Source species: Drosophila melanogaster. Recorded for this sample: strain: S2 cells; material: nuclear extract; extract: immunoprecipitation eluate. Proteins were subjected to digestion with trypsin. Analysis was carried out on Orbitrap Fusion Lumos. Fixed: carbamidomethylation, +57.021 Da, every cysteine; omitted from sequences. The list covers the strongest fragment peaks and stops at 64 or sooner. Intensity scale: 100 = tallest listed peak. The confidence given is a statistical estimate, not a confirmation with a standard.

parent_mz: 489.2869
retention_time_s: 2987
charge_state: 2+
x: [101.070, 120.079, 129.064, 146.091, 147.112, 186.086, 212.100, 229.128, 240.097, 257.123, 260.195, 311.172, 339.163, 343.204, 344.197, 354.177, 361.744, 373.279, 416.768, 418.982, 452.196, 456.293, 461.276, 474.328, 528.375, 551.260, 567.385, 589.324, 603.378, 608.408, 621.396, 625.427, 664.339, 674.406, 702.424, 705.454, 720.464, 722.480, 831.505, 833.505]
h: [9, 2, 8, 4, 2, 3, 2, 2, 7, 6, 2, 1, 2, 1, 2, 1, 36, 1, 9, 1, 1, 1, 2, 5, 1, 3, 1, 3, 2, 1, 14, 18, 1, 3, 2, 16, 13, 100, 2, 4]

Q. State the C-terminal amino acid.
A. K (lysine).

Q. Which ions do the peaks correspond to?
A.
y1: 147.11
y2: 260.20
y3: 373.28
y4: 474.33
y5: 621.40
y6: 720.46
y5-H2O: 603.38
y7-NH3: 831.51
b2-H2O: 240.10
b3-H2O: 339.16
Q immonium: 101.07
F immonium: 120.08

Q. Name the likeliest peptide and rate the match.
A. EQVFTLIK (very strong)

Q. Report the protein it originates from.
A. Karyopherin alpha 3 (Kap-alpha3, O76522), residues 397 to 404.